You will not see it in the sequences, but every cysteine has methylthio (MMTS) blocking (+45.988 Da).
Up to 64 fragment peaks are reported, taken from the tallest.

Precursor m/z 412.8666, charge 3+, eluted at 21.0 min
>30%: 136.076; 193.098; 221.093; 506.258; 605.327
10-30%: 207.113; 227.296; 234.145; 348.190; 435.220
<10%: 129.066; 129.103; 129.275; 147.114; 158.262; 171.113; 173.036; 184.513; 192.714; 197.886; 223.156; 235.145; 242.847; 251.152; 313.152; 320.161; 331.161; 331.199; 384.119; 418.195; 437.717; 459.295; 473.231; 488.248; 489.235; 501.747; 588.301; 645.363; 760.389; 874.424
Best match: YAGANDADKPSK, probability 99%
Molecular formula: C52H81N15O20
Error: -0.2 ppm
Bonds covered: 9 of 11
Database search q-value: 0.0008
Neutral mass: 1235.578 Da
Residues whose order the peaks leave open: Y1-A2, A7-D8
Assigned peaks: 129.103 = y1-H2O | 136.076 = immonium Y | 147.114 = y1 | 207.113 = a2 | 234.145 = y2 | 331.199 = y3 | 437.717 = y8^2+ | 459.295 = y4 | 473.231 = y9^2+ | 501.747 = y10^2+ | 645.363 = y6 | 760.389 = y7 | 874.424 = y8

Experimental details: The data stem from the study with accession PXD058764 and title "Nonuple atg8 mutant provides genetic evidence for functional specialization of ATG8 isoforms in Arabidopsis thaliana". The specimen is from Arabidopsis thaliana. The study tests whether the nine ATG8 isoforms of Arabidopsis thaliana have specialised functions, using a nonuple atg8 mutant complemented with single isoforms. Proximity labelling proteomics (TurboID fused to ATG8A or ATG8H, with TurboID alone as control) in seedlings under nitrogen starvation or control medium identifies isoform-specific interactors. Sample details: strain: Col-0; material: seedlings, 7-day-old; extract: streptavidin pull-down of biotinylated proteins, on-bead trypsin digest. Cleaved with trypsin. Fragmentation was carried out by HCD, with Orbitrap Exploris 480 as the instrument.